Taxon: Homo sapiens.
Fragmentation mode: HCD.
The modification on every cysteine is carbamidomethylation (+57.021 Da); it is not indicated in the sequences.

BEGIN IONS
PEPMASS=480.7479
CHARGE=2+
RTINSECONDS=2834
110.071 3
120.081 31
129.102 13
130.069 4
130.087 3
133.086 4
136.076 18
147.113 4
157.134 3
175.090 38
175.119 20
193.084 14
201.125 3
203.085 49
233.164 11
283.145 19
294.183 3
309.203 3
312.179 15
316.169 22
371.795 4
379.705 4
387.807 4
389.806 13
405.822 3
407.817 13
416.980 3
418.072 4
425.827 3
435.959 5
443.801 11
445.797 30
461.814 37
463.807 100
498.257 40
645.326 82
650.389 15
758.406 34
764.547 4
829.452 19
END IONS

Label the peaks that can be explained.
175.119 is y1 +R; 312.179 is y2 +H; 498.257 is y3 +W; 645.326 is y4 +F; 758.406 is y5 +I; 379.705 is y5^2; 829.452 is y6 +A; 203.085 is b2 +MA; 316.169 is b3 +I; 175.090 is a2; 110.071 is imm(H); 120.081 is imm(F)

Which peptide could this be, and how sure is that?
MAIFWHR
Probability correct: 99%

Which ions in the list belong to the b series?
b2 and b3.

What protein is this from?
Germinal-center associated nuclear protein (MCM3AP, O60318), residues 498 to 504.

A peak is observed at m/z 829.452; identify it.
What appears at m/z 829.452 is y6, namely the last 6 residues (AIFWHR), charge 1+.

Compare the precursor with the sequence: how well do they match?
Computed m/z 480.7473, giving +1.3 ppm error.